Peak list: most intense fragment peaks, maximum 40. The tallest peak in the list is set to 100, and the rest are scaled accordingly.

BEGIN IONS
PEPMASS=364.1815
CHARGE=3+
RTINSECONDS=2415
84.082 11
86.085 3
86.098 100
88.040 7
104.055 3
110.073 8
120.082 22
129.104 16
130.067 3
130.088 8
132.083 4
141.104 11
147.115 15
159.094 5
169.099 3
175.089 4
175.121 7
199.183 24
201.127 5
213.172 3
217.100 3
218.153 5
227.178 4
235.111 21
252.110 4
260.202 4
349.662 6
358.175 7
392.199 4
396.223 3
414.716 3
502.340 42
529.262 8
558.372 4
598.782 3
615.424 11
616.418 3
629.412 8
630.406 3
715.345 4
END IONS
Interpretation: DFLWHNMK
Confidence: 99%
Calculated mass: 1089.5066 Da; Precursor mass error: +14.7 ppm; Intensity explained: 61%; Bond coverage: 5 of 7; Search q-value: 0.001; Organism: Homo sapiens; Precursor neutral mass: 1089.523 Da; Cleavage: one end was not made by the enzyme
Fragment matches: 84.08 (imm(K-NH3)), 86.10 (imm(L/I)), 88.04 (a(1)), 104.06 (imm(M)), 110.07 (imm(H)), 120.08 (imm(F)), 129.10 (y(1)-H2O), 130.09 (y(1)-NH3), 147.12 (y(1)), 159.09 (imm(W)), 235.11 (a(2)), 252.11 (internal HN), 349.66 (y(5)-NH3^2+), 358.18 (y(5)^2+), 392.20 (y(3)), 414.72 (y(6)^2+), 529.26 (y(4)), 715.35 (y(5))

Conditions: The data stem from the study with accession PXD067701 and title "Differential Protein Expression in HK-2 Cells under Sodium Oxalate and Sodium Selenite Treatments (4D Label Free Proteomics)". The sample under study is from Homo sapiens. Sample conditions: strain: HK-2; material: cells; treatment: sodium oxalate. The enzyme used for digestion was trypsin. Acquired on Q Exactive with HCD.